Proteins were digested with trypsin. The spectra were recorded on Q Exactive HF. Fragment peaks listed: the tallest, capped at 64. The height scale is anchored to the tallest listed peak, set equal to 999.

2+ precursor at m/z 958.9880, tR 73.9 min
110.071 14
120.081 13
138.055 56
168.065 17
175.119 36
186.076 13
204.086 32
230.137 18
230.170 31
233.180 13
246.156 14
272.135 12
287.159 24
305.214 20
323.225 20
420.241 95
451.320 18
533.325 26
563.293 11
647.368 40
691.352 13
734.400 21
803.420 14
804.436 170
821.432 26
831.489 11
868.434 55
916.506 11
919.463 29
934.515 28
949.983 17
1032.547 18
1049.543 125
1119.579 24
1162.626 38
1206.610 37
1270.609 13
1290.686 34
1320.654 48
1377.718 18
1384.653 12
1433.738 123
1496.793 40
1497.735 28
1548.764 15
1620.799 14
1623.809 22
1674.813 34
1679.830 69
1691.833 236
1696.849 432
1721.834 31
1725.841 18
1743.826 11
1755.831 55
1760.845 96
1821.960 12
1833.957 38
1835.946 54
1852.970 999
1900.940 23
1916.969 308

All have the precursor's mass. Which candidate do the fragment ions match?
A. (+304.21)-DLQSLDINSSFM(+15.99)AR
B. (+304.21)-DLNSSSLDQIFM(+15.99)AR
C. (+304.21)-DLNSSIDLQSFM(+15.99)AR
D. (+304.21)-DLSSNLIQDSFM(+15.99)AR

Option C. Matching the b and y ions to the spectrum gives 8 for A, 11 for B, 16 for C and 10 for D.

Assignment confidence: very strong
Peak labels:
120.08  imm F
175.12  y1
246.16  y2
305.21  tag ion
420.24  b1
533.33  b2
563.29  y5-CH4SO
647.37  b3
691.35  y6-CH4SO
734.40  b4
803.42  b5-H2O
804.44  y7-CH4SO
821.43  b5
868.43  y7
916.51  b6-H2O
919.46  y8-CH4SO
934.52  b6
949.98  prec-H2O^2+
1032.55  y9-CH4SO
1049.54  b7
1119.58  y10-CH4SO
1162.63  b8
1206.61  y11-CH4SO
1270.61  y11
1290.69  b9
1320.65  y12-CH4SO
1377.72  b10
1384.65  y12
1433.74  y13-CH4SO
1497.74  y13
1725.84  b13-NH3
1916.97  prec